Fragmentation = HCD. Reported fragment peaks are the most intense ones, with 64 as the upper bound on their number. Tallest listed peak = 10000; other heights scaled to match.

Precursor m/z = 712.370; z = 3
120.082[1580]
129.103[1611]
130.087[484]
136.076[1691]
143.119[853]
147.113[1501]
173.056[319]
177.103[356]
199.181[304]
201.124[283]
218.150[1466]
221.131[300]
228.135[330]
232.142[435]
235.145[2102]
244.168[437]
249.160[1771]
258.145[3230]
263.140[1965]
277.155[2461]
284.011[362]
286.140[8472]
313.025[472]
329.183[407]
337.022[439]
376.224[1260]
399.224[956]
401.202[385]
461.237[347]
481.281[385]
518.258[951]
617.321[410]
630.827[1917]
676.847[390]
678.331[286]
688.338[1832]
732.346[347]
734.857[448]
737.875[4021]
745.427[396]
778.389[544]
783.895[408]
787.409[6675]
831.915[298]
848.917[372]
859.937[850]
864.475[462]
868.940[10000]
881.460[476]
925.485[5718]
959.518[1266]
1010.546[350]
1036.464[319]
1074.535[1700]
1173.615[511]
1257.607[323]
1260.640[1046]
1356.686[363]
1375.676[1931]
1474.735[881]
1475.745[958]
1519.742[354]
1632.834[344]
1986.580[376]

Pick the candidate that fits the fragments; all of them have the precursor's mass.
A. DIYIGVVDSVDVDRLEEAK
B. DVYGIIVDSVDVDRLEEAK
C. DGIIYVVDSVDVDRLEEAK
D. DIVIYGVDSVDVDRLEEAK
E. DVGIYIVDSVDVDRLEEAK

The answer is DGIIYVVDSVDVDRLEEAK, option C.

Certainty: 99%
Assigned peaks: y1-H2O 129.103; y1-NH3 130.087; Imm-Y 136.076; y1 147.113; b2 173.056; y2-NH3 201.124; y2 218.150; internal YV-CO 235.145; internal IY-CO 249.160; a3 258.145; internal YV 263.140; internal IY 277.155; b3 286.140; y3-H2O 329.183; internal IYV 376.224; b4 399.224; internal VVDS 401.202; y16(3+) 617.321; y11(2+) 630.827; y12(2+) 688.338; y13(2+) 737.875; y6 745.427; y14(2+) 787.409; y15-H2O(2+) 859.937; y15(2+) 868.940; y16(2+) 925.485; y8 959.518; y10 1173.615; y11 1260.640; y12 1375.676; y13 1474.735; y13+i 1475.745